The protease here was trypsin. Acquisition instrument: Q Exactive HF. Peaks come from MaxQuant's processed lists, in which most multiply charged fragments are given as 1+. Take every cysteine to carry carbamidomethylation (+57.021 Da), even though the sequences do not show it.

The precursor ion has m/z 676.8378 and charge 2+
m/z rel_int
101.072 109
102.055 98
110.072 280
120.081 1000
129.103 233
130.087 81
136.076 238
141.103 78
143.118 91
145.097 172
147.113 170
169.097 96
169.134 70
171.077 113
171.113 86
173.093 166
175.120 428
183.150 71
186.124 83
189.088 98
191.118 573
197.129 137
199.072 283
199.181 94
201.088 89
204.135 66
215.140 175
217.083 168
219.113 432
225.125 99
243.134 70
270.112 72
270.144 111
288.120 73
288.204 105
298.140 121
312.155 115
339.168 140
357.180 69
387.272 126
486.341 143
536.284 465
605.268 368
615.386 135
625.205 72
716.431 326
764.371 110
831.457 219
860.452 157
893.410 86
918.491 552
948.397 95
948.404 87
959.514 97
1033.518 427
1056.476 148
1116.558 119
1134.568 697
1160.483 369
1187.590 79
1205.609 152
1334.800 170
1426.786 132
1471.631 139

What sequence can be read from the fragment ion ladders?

Precursor m/z 676.8378 at 2+ works out to 1351.661 Da neutral mass.

y ladder from the C-terminus, baseline water + proton = 19.018:
y1 175.120: +156.102 = R
y2 288.204: +113.084 = L/I
y3 387.272: +99.068 = V
y4 486.341: +99.069 = V
y5 615.386: +129.045 = E
y6 716.431: +101.045 = T
y7 831.457: +115.026 = D
y8 918.491: +87.034 = S
y9 1033.518: +115.027 = D
y10 1134.568: +101.050 = T
y11 1205.609: +71.041 = A
MH+ - last y ion: 147.06 = F

Calculated mass 1351.662 Da; matched peptide FATDSDTEVVLR. The masses do not tell L from I, so that choice is not read from the ladders.

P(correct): 0.99
Fragment ions:
Imm-E	102.055
Imm-F	120.081
int AT-CO	145.097
int AT	173.093
y1+	175.120
int TD-CO	189.088
a2+	191.118
int TD-H2O	199.072
int TD	217.083
b2+	219.113
int ATD	288.120
y2+	288.204
y3+	387.272
y4+	486.341
y5+	615.386
y6+	716.431
y7+	831.457
y8+	918.491
b9-H2O+	948.397
y9+	1033.518
y10-H2O+	1116.558
y10+	1134.568
y11-H2O+	1187.590
y11+	1205.609